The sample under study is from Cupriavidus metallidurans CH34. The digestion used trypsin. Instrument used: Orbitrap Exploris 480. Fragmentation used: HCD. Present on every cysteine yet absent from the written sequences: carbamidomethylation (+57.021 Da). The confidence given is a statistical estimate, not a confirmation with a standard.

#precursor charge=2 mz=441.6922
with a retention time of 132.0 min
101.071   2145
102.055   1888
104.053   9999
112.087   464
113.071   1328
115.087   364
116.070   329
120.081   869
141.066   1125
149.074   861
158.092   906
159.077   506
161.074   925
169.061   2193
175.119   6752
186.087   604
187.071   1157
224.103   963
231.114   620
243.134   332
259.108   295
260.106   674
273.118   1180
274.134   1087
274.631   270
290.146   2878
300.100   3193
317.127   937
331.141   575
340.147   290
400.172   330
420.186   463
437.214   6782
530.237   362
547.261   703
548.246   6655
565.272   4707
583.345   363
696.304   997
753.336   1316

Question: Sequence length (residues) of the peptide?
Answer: It contains 7 residues.

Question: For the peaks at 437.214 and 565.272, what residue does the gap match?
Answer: Taking the difference yields 128.058, in agreement with glutamine (Q), residue mass 128.059.

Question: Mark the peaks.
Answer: 175.119 is y1 +R; 290.146 is y2 +D; 437.214 is y3 +F; 565.272 is y4 +Q; 753.336 is y6 +GM; 187.071 is b2 +EG; 158.092 is y1-NH3; 273.118 is y2-NH3; 420.186 is y3-NH3; 547.261 is y4-H2O; 548.246 is y4-NH3; 274.134 is y4-H2O 2+; 340.147 is y5-NH3 2+; 169.061 is b2-H2O; 300.100 is b3-H2O; 102.055 is a1; 159.077 is a2; 260.106 is internal-MQ; 317.127 is internal-GMQ; 101.071 is immonium Q; 104.053 is immonium M; 112.087 is immonium R-NH3; 120.081 is immonium F

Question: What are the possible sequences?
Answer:
* EGMQFDR - very strong

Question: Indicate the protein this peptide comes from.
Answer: Chaperonin GroEL (groEL, Q1LQS4), residues 191 to 197.

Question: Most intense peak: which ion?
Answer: m/z 104.053 is assigned as immonium M, that is, the immonium ion of methionine.

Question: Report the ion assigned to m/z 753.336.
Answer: The signal at m/z 753.336 is annotated y6: the last 6 residues (GMQFDR), charge 1+.